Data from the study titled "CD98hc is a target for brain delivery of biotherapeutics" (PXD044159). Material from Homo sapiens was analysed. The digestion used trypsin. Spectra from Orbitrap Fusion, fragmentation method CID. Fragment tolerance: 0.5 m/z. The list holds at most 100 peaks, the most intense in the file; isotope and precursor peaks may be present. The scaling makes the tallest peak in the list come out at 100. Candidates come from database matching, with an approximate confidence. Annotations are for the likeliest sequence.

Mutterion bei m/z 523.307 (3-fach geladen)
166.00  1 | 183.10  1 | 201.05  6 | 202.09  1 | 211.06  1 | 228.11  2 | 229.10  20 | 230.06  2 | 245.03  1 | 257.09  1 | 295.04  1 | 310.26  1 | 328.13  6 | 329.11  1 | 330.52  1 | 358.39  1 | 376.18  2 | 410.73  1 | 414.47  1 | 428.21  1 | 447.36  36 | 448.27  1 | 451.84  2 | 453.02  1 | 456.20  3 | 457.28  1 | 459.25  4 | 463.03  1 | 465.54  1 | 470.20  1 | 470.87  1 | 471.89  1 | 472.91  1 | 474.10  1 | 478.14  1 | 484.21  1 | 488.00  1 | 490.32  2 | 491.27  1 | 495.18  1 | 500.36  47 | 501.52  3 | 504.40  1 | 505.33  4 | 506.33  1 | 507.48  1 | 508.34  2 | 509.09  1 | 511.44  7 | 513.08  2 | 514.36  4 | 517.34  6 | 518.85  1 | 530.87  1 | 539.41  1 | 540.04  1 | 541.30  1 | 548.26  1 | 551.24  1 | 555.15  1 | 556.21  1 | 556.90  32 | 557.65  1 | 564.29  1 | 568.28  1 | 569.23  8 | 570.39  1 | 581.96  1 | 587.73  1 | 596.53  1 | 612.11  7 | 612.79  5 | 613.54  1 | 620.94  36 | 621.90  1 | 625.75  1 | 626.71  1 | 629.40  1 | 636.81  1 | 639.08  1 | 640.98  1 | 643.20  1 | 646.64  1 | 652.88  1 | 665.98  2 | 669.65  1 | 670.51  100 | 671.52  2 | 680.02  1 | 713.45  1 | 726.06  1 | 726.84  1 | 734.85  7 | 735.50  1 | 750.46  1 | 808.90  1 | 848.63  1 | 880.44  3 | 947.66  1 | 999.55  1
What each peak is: a2 (201.05), b2 (229.10), b3 (328.13), y9+++ (447.36), y5++ (451.84), b4 (456.20), b4 13C (457.28), y10+++ (490.32), y6++ (500.36), prec-H2O+++ (517.34), y7++ (556.90), b5 (569.23), b5 13C (570.39), y8++ (620.94), y9++ (670.51), y10++ (734.85)
ID: VEVQLPELFHK[+229.1629] - 99%
Intensity explained: 75%
Bond coverage: 6 of 10
Organism: Homo sapiens
Precursor neutral mass: 1566.899 Da
Residues whose order the peaks leave open: E7-K11